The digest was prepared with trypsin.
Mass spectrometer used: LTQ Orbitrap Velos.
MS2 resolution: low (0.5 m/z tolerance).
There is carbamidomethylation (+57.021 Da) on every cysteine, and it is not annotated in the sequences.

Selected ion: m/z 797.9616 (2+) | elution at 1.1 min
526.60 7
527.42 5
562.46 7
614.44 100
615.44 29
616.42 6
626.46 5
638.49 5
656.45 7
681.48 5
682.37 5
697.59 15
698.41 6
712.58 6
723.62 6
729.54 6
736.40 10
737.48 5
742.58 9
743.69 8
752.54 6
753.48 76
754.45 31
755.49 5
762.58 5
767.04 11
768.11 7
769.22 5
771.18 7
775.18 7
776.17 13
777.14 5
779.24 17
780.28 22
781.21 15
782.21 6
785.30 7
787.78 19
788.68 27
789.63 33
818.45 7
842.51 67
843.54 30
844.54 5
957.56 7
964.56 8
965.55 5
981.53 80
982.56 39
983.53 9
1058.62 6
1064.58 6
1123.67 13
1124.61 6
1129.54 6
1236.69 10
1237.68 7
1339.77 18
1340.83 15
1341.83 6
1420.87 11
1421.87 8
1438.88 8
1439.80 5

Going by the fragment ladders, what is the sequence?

Charge 2+ and m/z 797.9616 put the neutral mass of the precursor at 1593.909 Da.

y series read C-terminus first; origin at water plus a proton (19.018):
y ion 614.44: +595.42 = a gap (residues unknown)
y ion 729.54: +115.10 = D
y ion 842.51: +112.97 = L/I
y ion 957.56: +115.05 = D
y ion 1058.62: +101.06 = T
y ion 1339.77: +281.15 = a gap (residues unknown)
y ion 1438.88: +99.11 = V
How far from the last y ion to MH+? 156.04 = R

b ladder from the N-terminus, baseline proton = 1.007:
b ion 638.49: +637.48 = a gap (residues unknown)
b ion 753.48: +114.99 = D
b ion 981.53: +228.05 = a gap (could be D + L/I, or E + V, or M + P, or N + N, in either order)
b ion 1123.67: +142.14 = tentatively A + A
b ion 1236.69: +113.02 = L/I
b ion 1420.87: +184.18 = a gap (could be A + L/I, or P + S, in either order)
Final b -> MH+ less water: 156.04 = R

So far the sequence reads RV[281.15 Da]TDLD[142.14 Da]L[184.18 Da]R, with masses in place of the unread parts. L stands for leucine or isoleucine, which have the same mass.

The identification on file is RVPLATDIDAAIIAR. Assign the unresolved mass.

- PLA: calculated 281.174, observed 281.15
- AA: calculated 142.074, observed 142.14
- IA: calculated 184.121, observed 184.18
Its calculated mass is 1593.920 Da, and the precursor gives 1593.909.

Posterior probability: 99%
Peak annotations: {"y6": 614.44, "y7": 729.54, "y8": 842.51, "y9": 957.56, "y10": 1058.62, "y13": 1339.77, "y14": 1438.88, "b6": 638.49, "b7": 753.48, "b9": 981.53, "b11": 1123.67, "b12": 1236.69, "b14": 1420.87, "b7-NH3": 736.40, "b9-NH3": 964.56, "y6 iso1": 615.44, "b7-NH3 iso1": 737.48, "b7 iso1": 754.45, "y8 iso1": 843.54, "b9-NH3 iso1": 965.55, "b9 iso1": 982.56, "b11 iso1": 1124.61, "b12 iso1": 1237.68, "y13 iso1": 1340.83, "y14 iso1": 1439.80}